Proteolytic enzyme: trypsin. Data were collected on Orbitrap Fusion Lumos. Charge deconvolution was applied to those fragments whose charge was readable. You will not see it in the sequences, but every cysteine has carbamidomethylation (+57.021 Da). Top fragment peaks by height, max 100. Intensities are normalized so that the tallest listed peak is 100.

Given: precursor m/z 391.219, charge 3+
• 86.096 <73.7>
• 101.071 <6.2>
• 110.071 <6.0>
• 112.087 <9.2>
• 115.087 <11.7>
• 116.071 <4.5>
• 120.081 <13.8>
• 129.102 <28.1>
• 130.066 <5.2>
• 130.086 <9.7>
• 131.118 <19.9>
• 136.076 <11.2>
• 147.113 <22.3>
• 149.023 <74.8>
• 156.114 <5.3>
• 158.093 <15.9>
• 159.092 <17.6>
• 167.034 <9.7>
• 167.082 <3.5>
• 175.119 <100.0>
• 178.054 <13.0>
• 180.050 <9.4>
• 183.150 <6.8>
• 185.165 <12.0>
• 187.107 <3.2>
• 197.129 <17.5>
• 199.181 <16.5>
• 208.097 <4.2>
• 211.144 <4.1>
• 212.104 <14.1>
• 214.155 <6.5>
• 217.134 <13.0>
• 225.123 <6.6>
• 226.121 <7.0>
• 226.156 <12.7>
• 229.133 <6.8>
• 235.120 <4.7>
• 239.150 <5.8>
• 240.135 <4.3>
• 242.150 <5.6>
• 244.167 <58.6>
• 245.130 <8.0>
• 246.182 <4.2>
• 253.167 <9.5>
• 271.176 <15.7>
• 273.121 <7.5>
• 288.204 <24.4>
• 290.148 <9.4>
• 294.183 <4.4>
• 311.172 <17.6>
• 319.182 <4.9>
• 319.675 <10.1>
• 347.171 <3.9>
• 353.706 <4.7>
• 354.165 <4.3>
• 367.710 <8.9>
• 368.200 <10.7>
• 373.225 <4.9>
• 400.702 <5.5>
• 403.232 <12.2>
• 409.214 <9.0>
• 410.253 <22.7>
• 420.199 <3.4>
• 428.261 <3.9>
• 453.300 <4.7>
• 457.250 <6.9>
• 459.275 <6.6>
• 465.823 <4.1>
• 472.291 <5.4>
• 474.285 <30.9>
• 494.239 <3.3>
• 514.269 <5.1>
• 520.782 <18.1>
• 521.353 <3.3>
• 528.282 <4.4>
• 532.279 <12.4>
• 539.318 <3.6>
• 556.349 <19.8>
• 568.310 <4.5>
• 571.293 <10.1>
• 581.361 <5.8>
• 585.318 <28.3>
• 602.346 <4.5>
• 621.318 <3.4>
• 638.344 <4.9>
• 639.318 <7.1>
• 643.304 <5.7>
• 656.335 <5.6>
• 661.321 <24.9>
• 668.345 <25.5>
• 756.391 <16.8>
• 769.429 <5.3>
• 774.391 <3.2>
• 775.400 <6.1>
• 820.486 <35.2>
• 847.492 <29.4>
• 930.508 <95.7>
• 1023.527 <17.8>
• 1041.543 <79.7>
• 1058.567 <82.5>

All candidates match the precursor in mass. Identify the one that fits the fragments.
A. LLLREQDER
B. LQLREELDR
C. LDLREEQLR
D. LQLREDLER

B
In terms of matched b and y ions, the counts are 2 for A, 10 for B, 4 for C and 7 for D.

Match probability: 0.99
Identified fragments:
mz,ion
175.119,y1+
290.148,y2+
403.232,y3+
532.279,y4+
661.321,y5+
409.214,y6++
930.508,y7+
1058.567,y8+
242.150,b2+
769.429,b6+
158.093,y1-NH3+
273.121,y2-NH3+
514.269,y4-H2O+
643.304,y5-H2O+
400.702,y6-NH3++
457.250,y7-NH3++
1041.543,y8-NH3+
520.782,y8-H2O++
225.123,b2-NH3+
214.155,a2+
528.282,LREE internal
86.096,imm L/I
101.071,imm Q
112.087,imm R-NH3